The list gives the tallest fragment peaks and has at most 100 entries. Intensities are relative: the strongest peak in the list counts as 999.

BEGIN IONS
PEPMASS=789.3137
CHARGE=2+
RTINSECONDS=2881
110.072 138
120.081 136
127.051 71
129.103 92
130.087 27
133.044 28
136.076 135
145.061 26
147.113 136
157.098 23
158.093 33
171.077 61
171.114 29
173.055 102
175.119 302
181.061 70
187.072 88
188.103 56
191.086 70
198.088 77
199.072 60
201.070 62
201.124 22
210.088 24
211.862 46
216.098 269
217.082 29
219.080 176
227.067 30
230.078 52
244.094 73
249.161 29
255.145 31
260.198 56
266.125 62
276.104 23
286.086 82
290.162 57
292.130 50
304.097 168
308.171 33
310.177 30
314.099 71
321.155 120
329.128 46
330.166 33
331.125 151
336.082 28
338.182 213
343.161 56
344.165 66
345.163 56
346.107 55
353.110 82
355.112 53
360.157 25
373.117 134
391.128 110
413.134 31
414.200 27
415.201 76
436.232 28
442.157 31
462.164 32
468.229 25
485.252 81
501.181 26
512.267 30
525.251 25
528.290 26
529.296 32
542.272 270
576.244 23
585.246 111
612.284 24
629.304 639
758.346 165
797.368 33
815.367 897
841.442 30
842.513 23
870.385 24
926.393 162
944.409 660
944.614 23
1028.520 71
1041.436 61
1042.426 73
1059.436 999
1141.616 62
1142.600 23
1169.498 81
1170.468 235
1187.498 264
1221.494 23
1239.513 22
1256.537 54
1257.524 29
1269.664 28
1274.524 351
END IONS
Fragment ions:
ion	m/z
y1 +R	175.119
y2 +Y	338.182
y3 +F	485.252
y4 +G	542.272
y5 +S	629.304
y6 +E	758.346
y7 +G	815.367
y8 +E	944.409
y9 +D	1059.436
y10 +Q	1187.498
y11 +S	1274.524
b2 +GD	173.055
b3 +M	304.097
b4 +S	391.128
y1-NH3	158.093
y2-NH3	321.155
y3-NH3	468.229
y4-NH3	525.251
y8-H2O	926.393
y10-NH3	1170.468
y10-H2O 2+	585.246
b3-H2O	286.086
b4-H2O	373.117
b5-H2O	501.181
a2	145.061
a3	276.104
int. EG	187.072
int. SQ-CO	188.103
int. MS-CO	191.086
int. SQ-H2O	198.088
int. ES-H2O	199.072
int. MS-H2O	201.070
int. SQ	216.098
int. ES	217.082
int. MS	219.080
int. QD	244.094
int. SGF	292.130
int. SQD	331.125
int. DMSQ	462.164
immonium F	120.081
immonium Y	136.076
Top candidate: GDMSQDEGESGFYR
Confidence: very high
Mods: none | Formula: C64H92N18O27S | Precursor error: +1.8 ppm | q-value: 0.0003 | Precursor neutral mass: 1576.613 Da

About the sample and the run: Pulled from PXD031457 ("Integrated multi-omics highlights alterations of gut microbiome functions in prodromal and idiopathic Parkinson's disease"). Recorded for this sample: organism: human gut metagenome; material: feces. The proteins underwent trypsin digestion. Acquired on Q Exactive HF.